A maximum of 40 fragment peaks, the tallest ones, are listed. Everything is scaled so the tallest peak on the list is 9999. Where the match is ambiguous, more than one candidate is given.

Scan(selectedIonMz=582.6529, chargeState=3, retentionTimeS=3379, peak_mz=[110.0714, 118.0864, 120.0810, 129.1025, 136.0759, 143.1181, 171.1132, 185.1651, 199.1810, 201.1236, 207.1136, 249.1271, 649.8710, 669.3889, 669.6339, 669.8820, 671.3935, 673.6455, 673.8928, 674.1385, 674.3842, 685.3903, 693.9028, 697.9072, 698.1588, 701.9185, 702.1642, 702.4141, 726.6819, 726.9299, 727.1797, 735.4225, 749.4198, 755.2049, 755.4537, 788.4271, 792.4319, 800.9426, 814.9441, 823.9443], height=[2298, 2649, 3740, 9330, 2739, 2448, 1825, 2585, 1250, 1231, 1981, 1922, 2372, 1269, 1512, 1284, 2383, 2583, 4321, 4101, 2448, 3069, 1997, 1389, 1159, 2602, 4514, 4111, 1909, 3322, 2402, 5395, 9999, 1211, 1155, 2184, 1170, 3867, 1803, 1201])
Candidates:
#1 VAIAADRRFGIQAQMV (probable, 90%)
Monoisotopic mass: 1744.9407 Da
Bonds covered: 6 of 15
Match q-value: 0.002
Organism: Homo sapiens
Neutral mass: 1744.937 Da
Assigned peaks:
y1	118.0864
y2	249.1271
y14^2+	788.4271
y15^2+	823.9443
b2	171.1132
b12^2+	649.8710
b13^2+	685.3903
b14^2+	749.4198
b15^2+	814.9441
a2	143.1181
imm F	120.0810

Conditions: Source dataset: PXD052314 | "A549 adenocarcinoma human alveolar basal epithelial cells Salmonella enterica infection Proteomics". Species in the dataset: Escherichia coli and Homo sapiens. The sample: strain: A549; material: cells. Enzyme field: none; sample not digested. Spectra were acquired by HCD fragmentation; the instrument was Orbitrap Exploris 480.